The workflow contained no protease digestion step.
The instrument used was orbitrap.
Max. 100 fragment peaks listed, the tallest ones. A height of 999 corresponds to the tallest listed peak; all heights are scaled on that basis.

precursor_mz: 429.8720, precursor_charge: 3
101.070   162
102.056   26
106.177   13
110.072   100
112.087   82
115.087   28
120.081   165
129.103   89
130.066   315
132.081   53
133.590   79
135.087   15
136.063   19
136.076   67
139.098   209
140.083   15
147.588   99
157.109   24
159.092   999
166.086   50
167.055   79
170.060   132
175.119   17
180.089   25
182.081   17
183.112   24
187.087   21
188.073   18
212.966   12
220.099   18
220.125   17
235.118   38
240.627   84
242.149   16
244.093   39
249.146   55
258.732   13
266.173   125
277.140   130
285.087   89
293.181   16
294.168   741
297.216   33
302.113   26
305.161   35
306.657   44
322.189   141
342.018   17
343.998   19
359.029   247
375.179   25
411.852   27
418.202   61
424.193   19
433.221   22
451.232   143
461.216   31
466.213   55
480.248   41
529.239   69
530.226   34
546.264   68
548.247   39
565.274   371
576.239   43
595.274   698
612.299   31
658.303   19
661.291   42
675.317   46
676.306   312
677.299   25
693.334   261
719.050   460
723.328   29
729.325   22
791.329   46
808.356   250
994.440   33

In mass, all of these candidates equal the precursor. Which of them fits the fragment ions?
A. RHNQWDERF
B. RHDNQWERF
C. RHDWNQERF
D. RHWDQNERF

The answer is D. Looking at matched b and y ions, we get 6 for A, 6 for B, 8 for C and 13 for D.

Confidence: 99%
Ion assignments: {"imm. Q": 101.070, "imm. E": 102.056, "imm. H": 110.072, "imm. R-NH3": 112.087, "imm. F": 120.081, "b2++": 147.588, "imm. W": 159.092, "y1": 166.086, "b3++": 240.627, "internal DQ": 244.093, "a2": 266.173, "b2-NH3": 277.140, "b2": 294.168, "internal WD": 302.113, "y2-NH3": 305.161, "y2": 322.189, "precursor-NH3+++": 424.193, "y3-H2O": 433.221, "y3": 451.232, "b3": 480.248, "y4-NH3": 548.247, "y4": 565.274, "b4": 595.274, "y5-H2O": 675.317, "y5-NH3": 676.306, "y5": 693.334, "b5": 723.328, "y6-NH3": 791.329, "y6": 808.356, "y7": 994.440}